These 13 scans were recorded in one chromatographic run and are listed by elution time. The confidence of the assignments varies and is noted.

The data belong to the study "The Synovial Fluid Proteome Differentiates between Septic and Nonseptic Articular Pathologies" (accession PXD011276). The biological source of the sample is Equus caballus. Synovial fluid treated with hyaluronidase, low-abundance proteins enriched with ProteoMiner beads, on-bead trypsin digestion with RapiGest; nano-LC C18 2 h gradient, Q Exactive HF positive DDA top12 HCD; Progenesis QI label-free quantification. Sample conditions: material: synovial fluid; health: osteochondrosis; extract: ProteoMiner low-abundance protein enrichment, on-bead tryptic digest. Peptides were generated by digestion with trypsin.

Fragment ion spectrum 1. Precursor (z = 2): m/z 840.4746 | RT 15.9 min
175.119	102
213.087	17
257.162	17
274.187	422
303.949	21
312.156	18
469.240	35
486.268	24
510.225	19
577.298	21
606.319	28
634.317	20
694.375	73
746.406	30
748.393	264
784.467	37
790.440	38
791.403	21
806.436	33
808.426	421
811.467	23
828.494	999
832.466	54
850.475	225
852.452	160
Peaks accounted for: none
Suggested sequence: unknown

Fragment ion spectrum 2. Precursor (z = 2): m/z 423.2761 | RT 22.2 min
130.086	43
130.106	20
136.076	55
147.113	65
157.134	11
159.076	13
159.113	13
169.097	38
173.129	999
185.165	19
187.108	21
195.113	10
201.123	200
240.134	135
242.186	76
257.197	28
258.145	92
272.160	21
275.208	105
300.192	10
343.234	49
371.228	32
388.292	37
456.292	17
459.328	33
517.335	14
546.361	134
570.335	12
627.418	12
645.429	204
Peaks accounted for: 147.113 -> y1 +K, 275.208 -> y2 +K, 388.292 -> y3 +L, 459.328 -> y4 +A, 546.361 -> y5 +S, 645.429 -> y6 +V, 201.123 -> b2 +SI, 300.192 -> b3 +V, 130.086 -> y1-NH3, 257.197 -> y2-H2O, 627.418 -> y6-H2O, 173.129 -> a2, 159.076 -> int. SA, 159.113 -> int. VS-CO, 169.097 -> int. VS-H2O, 187.108 -> int. VS, 240.134 -> int. VSA-H2O, 242.186 -> int. LK, 258.145 -> int. VSA, 272.160 -> int. SAL, 371.228 -> int. IVSA
Suggested sequence: SIVSALKK
Probability: 95%
Formula: C38H72N10O11
Error: -0.7 ppm
Order taken from the database: S1-I2

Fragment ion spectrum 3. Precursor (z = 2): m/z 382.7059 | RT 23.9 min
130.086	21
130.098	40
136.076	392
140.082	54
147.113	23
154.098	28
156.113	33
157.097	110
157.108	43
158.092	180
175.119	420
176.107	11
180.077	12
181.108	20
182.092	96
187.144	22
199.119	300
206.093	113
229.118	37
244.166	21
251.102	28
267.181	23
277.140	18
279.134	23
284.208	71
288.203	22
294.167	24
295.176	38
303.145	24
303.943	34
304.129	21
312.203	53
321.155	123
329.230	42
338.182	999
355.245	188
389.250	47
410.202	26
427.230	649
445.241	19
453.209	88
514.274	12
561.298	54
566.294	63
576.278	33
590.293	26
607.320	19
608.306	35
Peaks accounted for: none
Suggested sequence: none found

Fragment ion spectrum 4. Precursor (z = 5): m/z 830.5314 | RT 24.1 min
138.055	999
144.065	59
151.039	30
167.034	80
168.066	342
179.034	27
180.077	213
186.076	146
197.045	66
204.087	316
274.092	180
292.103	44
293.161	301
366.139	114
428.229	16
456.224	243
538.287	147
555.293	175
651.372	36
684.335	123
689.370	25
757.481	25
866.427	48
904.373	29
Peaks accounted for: none
Suggested sequence: no reliable match

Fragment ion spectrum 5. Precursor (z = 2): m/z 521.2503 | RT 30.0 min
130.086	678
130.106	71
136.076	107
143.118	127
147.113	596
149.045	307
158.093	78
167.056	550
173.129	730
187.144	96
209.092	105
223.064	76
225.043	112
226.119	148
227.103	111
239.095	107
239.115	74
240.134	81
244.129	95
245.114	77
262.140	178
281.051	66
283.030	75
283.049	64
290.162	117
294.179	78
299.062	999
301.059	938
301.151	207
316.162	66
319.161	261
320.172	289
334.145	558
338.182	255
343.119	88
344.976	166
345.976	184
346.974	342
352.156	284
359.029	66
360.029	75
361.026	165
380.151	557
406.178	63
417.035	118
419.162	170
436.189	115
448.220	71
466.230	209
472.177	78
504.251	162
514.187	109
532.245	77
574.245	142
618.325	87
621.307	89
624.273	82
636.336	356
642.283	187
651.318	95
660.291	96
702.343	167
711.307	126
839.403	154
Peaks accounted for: none
Suggested sequence: none found

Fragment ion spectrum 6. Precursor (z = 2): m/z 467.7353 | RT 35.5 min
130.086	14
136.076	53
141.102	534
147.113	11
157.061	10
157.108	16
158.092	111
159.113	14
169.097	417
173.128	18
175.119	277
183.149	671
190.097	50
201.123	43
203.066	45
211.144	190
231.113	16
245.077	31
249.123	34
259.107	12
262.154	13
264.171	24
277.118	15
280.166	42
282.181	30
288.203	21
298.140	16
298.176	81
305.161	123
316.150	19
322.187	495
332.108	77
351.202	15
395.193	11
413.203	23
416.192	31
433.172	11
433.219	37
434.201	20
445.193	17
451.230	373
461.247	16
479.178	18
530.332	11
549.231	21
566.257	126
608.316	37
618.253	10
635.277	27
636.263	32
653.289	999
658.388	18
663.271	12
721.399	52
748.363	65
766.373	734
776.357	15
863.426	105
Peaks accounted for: 175.119 -> y1 +R, 322.187 -> y2 +F, 451.230 -> y3 +E, 566.257 -> y4 +D, 766.373 -> y6 +SI, 863.426 -> y7 +P, 169.097 -> b2 +AP, 157.108 -> y1-H2O, 158.092 -> y1-NH3, 305.161 -> y2-NH3, 433.219 -> y3-H2O, 434.201 -> y3-NH3, 549.231 -> y4-NH3, 748.363 -> y6-H2O, 351.202 -> b4-H2O, 141.102 -> a2, 173.128 -> int. SI-CO, 201.123 -> int. SI, 245.077 -> int. DE, 249.123 -> int. EF-CO, 259.107 -> int. EF-H2O, 277.118 -> int. EF, 280.166 -> int. PSI-H2O, 298.140 -> int. SID-H2O, 298.176 -> int. PSI, 316.150 -> int. SID, 413.203 -> int. PSID, 445.193 -> int. SIDE
Suggested sequence: APSIDEFR
Probability: 70%

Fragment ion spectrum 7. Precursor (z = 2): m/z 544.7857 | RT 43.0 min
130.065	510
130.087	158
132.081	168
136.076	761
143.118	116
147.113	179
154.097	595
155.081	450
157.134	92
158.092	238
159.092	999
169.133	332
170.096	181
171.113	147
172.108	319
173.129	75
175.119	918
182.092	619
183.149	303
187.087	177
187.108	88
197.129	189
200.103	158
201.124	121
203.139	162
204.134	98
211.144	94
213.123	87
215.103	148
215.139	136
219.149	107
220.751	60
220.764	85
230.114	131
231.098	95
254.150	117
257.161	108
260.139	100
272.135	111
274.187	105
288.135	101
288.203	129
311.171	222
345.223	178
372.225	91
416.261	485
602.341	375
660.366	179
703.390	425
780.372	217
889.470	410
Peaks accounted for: 175.119 -> y1 +R, 274.187 -> y2 +V, 345.223 -> y3 +A, 416.261 -> y4 +A, 602.341 -> y5 +W, 703.390 -> y6 +T, 889.470 -> y7 +W, 200.103 -> b2 +QA, 158.092 -> y1-NH3, 257.161 -> y2-NH3, 182.092 -> b2-H2O, 172.108 -> a2, 143.118 -> int. AV-CO, 171.113 -> int. AV, 260.139 -> int. WT-CO, 288.135 -> int. WT, 159.092 -> Imm-W
Suggested sequence: QAWTWAAVR
Probability: 99%
Formula: C51H73N15O12
Error: +0.5 ppm
Order taken from the database: Q1-A2

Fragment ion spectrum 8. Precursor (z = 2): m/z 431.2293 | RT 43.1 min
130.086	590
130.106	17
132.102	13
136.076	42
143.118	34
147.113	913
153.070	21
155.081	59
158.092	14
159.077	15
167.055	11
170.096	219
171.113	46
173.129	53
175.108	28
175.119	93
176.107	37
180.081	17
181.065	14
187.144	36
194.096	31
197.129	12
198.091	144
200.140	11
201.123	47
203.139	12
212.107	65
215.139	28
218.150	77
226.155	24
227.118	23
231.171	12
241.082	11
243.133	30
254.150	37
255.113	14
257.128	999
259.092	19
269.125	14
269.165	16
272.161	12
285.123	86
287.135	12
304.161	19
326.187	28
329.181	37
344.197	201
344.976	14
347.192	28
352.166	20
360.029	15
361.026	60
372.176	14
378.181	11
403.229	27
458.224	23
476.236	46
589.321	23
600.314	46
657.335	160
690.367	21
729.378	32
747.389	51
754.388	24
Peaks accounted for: none
Suggested sequence: no reliable match

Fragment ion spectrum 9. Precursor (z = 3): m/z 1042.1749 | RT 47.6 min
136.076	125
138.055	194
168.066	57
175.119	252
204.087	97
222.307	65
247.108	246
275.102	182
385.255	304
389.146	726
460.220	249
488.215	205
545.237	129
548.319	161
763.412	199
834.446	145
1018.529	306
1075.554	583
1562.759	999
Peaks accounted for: none
Suggested sequence: no peptide assigned

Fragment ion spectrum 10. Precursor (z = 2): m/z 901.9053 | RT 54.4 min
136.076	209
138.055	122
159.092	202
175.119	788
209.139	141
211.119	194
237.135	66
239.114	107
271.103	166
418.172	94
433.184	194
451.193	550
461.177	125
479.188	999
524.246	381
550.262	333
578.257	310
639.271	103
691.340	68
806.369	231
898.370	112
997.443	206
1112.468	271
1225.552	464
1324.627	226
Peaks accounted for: none
Suggested sequence: unidentified

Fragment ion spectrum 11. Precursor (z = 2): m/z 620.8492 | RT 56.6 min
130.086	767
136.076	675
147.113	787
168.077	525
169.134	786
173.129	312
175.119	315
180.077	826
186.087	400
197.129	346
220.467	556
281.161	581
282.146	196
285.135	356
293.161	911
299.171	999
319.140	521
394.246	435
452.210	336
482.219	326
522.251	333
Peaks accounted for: none
Suggested sequence: unknown

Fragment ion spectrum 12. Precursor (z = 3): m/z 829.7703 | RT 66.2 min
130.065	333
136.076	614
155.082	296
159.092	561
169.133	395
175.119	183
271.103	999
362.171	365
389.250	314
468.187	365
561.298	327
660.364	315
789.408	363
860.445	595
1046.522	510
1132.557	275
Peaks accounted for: 175.119 -> y1 +R, 389.250 -> y3 +TI, 561.298 -> y5 +GD, 660.364 -> y6 +V, 789.408 -> y7 +E, 860.445 -> y8 +A, 1046.522 -> y9 +W, 155.082 -> b2 +GP, 1132.557 -> b11, 159.092 -> Imm-W
Suggested sequence: GPEEEHLGILGPVIWAEVGDTIR
Probability: 90%
Formula: C112H175N29O35
Error: +3.4 ppm
Order taken from the database: G1-P2, E3-G11, P12-I14, G19-D20, T21-I22

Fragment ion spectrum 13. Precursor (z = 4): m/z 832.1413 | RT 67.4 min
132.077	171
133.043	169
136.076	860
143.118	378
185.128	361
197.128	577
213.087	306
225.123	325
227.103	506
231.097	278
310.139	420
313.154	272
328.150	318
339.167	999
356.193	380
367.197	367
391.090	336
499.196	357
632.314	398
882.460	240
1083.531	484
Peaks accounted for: 367.197 -> y3 +GYK, 632.314 -> y5 +HQ, 882.460 -> y7 +HI, 1083.531 -> y9 +NS, 225.123 -> b2 +(pyro)-QL, 339.167 -> b3 +N, 499.196 -> b4 +C(cam), 197.128 -> a2, 185.128 -> int. AL, 213.087 -> int. DP, 227.103 -> int. PE, 231.097 -> int. ET, 310.139 -> int. PET-H2O, 328.150 -> int. PET, 391.090 -> int. C(cam)DD, 133.043 -> Imm-C(cam), 136.076 -> Imm-Y
Suggested sequence: (pyro)-QLNC(cam)DDPETEQAALLAVDYINSHIHQGYK
Probability: 90%
Formula: C144H217N39O50S
Error: +0.1 ppm
Order taken from the database: Q1-L2, D5-I20, N21-S22, H23-I24, H25-Q26, G27-K29